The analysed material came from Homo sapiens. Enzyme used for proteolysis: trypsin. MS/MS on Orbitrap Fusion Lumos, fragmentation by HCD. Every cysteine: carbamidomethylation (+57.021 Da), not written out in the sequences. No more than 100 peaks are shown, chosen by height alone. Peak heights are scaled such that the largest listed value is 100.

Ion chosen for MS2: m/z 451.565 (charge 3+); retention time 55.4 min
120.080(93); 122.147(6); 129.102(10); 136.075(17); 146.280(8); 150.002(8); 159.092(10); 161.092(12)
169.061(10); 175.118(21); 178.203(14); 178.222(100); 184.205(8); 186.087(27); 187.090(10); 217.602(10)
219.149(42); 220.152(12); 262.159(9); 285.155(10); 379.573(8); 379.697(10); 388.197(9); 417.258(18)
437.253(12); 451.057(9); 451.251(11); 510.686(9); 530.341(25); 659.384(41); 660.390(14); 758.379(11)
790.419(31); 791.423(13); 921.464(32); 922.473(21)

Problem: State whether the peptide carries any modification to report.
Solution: Yes, a diglycine remnant of ubiquitin on K9.

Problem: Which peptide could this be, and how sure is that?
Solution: FVGQMMEIK(gg)R
Estimated probability: 99%

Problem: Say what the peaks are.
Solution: 120.080 (imm(F)), 175.118 (y1), 186.087 (internal GQ), 219.149 (a2), 220.152 (a2 isotope), 285.155 (internal VGQ), 417.258 (y2), 530.341 (y3), 659.384 (y4), 660.390 (y4 isotope), 790.419 (y5), 791.423 (y5 isotope), 921.464 (y6), 922.473 (y6 isotope)

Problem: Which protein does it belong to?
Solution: Protein BEX4 (BEX4, Q9NWD9), residues 83 to 92.

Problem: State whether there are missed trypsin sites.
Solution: Count: 0.